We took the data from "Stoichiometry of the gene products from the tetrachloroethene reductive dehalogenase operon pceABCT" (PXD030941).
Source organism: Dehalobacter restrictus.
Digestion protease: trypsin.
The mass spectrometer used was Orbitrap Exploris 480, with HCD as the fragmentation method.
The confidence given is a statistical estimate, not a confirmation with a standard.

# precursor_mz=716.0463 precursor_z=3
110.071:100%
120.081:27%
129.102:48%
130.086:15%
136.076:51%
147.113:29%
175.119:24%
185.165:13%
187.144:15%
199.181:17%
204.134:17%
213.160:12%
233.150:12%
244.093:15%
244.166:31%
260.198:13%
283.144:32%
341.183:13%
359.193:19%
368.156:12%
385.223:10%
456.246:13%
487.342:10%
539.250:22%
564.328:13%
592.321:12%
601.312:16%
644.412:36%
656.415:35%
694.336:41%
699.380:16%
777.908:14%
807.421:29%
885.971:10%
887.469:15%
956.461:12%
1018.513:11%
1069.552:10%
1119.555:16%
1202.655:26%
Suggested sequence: LLNNHPEVTLAHLGSSTSAGK
Match probability: 90%
Formula: C92H152N28O31; Share of listed intensity explained: 41%; Bond coverage: 6 of 20; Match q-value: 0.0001; Source protein: N-acetyl-gamma-glutamyl-phosphate reductase (argC, A0A857DG37); Organism: Dehalobacter restrictus; Measured neutral mass: 2145.117 Da
Fragment matches:
110.071:100% = imm. H
120.081:27% = ?
129.102:48% = y1-H2O
130.086:15% = y1-NH3
136.076:51% = ?
147.113:29% = y1
175.119:24% = ?
185.165:13% = ?
187.144:15% = ?
199.181:17% = a2
204.134:17% = y2
213.160:12% = ?
233.150:12% = ?
244.093:15% = ?
244.166:31% = ?
260.198:13% = ?
283.144:32% = ?
341.183:13% = ?
359.193:19% = ?
368.156:12% = ?
385.223:10% = ?
456.246:13% = ?
487.342:10% = ?
539.250:22% = ?
564.328:13% = a5
592.321:12% = b5
601.312:16% = ?
644.412:36% = ?
656.415:35% = ?
694.336:41% = y8
699.380:16% = ?
777.908:14% = y16++
807.421:29% = y9
885.971:10% = ?
887.469:15% = ?
956.461:12% = ?
1018.513:11% = ?
1069.552:10% = ?
1119.555:16% = ?
1202.655:26% = b11